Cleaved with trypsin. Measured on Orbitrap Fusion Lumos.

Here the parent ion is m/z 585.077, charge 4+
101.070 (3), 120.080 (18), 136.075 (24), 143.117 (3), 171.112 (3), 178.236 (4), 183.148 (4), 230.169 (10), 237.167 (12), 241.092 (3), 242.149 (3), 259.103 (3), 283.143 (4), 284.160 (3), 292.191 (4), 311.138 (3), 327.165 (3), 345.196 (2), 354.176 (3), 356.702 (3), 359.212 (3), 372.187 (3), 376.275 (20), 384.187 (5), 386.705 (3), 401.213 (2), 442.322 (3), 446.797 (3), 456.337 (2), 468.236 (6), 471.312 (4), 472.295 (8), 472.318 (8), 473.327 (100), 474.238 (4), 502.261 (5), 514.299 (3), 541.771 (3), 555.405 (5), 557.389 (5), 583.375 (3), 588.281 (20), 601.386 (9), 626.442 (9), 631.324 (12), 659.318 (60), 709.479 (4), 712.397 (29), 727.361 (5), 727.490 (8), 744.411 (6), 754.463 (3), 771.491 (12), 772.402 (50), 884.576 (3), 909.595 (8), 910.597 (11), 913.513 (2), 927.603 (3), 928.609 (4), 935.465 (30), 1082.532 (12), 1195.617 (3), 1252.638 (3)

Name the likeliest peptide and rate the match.
#1 (+229.16)-DENAIYFLGNSLGLQPK(+229.16), 0.99

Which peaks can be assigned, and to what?
101.070: immonium Q, 120.080: immonium F, 136.075: immonium Y, 143.117: internal-LG-CO, 171.112: internal-LG, 230.169: whole tag, 237.167: y2^2, 241.092: internal-GNS-H2O, 242.149: internal-LQ, 259.103: internal-GNS, 283.143: internal-YF-CO, 311.138: internal-YF, 345.196: b1, 372.187: internal-LGNS, 376.275: y1, 473.327: y2, 474.238: b2, 583.375: y3-H2O, 588.281: b3, 601.386: y3, 631.324: a4, 659.318: b4, 744.411: a5, 754.463: y5-NH3, 771.491: y5, 772.402: b5, 884.576: y6, 935.465: b6, 1082.532: b7, 1195.617: b8, 1252.638: b9